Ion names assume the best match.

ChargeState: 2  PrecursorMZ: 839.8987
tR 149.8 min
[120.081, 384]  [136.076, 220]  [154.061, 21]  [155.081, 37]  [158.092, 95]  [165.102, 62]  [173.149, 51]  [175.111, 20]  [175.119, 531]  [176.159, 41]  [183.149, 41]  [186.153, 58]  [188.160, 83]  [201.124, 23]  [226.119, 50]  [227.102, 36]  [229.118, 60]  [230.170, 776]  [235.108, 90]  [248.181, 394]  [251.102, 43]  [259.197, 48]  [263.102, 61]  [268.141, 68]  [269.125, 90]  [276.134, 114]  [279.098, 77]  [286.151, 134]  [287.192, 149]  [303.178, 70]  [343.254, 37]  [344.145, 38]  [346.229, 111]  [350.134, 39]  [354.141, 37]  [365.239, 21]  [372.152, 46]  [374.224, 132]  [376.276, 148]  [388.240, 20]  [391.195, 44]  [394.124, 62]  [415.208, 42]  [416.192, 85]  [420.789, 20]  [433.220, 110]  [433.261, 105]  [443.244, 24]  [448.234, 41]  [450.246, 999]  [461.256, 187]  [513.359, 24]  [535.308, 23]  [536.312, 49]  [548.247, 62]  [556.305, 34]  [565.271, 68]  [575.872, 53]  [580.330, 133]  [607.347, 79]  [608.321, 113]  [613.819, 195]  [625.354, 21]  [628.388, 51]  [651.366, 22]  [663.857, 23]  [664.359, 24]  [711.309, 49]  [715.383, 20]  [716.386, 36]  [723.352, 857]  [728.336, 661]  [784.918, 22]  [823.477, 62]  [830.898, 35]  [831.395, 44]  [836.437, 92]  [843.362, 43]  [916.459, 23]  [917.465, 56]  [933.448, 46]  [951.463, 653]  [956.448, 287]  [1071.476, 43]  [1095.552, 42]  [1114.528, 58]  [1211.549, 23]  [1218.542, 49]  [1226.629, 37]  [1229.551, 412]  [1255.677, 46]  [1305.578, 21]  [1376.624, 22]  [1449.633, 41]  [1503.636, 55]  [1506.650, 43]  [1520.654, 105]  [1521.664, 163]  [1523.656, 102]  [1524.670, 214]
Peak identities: 120.081 [immonium F], 136.076 [immonium Y], 158.092 [y1-NH3], 175.119 [y1], 201.124 [int DL-CO], 229.118 [int DL], 230.170 [intact tag], 235.108 [int SF], 251.102 [int DY-CO], 259.197 [a1], 263.102 [int FD], 276.134 [int FQ], 279.098 [int DY], 286.151 [y2-NH3], 287.192 [b1], 303.178 [y2], 344.145 [int DLD], 346.229 [a2], 350.134 [int SFD], 374.224 [b2], 394.124 [int DYD], 433.220 [y3-NH3], 433.261 [a3], 443.244 [b3-H2O], 450.246 [y3], 461.256 [b3], 548.247 [y4-NH3], 565.271 [y4], 580.330 [a4], 608.321 [b4], 711.309 [y5-NH3], 723.352 [b5], 728.336 [y5], 830.898 [p-H2O^2], 831.395 [p-NH3^2], 836.437 [b6], 843.362 [y6], 933.448 [b7-H2O], 951.463 [b7], 956.448 [y7], 1071.476 [y8], 1114.528 [b8], 1211.549 [b9-H2O], 1218.542 [y9], 1229.551 [b9], 1305.578 [y10], 1376.624 [b10]
Match: [TMT6plex]-GSSFDLDYDFQR
Confidence in the match: 99%
Explained intensity: 72%; From protein: Isoform C1 of Heterogeneous nuclear ribonucleoproteins C1/C2 (HNRNPC, P07910-2); Protein positions: 106-117; Taxon: Homo sapiens; Stretches of unproven order: none

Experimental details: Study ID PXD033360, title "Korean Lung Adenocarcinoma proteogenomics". Taxon: Homo sapiens. Sample details: material: lung tissue; clinical group: never-smoker lung adenocarcinoma without EGFR or ALK alteration; extract: tryptic peptides, high-pH reversed-phase fraction, global proteome; fraction: 2. The protease used was trypsin. Tandem mass spectra were obtained on Q Exactive by means of HCD fragmentation.